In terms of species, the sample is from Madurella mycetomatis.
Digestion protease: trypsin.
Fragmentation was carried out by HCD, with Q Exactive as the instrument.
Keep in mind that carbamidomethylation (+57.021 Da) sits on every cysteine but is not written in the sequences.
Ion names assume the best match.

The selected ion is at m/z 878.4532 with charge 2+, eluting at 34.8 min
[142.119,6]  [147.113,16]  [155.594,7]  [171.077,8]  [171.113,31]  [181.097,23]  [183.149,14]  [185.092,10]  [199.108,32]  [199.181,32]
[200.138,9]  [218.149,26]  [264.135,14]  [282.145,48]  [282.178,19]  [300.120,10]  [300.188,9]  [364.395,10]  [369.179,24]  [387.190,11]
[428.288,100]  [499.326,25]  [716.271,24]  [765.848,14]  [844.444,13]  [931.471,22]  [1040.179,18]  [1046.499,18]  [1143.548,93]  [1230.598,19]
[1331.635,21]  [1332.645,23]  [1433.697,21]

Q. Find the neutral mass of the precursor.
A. Multiplying (m/z − 1.00728) by 2 gives a neutral mass of 1754.892 Da.

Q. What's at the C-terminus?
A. Residue: lysine (K).

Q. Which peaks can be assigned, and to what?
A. 428.288 -> y4, 1143.548 -> y11, 199.108 -> int. PT, 199.181 -> a2, 171.113 -> int. PT-CO, 218.149 -> y2, 499.326 -> y5, 181.097 -> int. PT-H2O, 1332.645 -> y13 isotope, 931.471 -> y9, 1331.635 -> y13, 1230.598 -> y12, 1046.499 -> y10, 147.113 -> y1, 844.444 -> y8, 387.190 -> int. PTTS, 300.120 -> int. SPD, 185.092 -> int. SP, 200.138 -> y2-H2O

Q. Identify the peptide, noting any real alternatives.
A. IIPTTSPDSSEEAPLAK (0.99)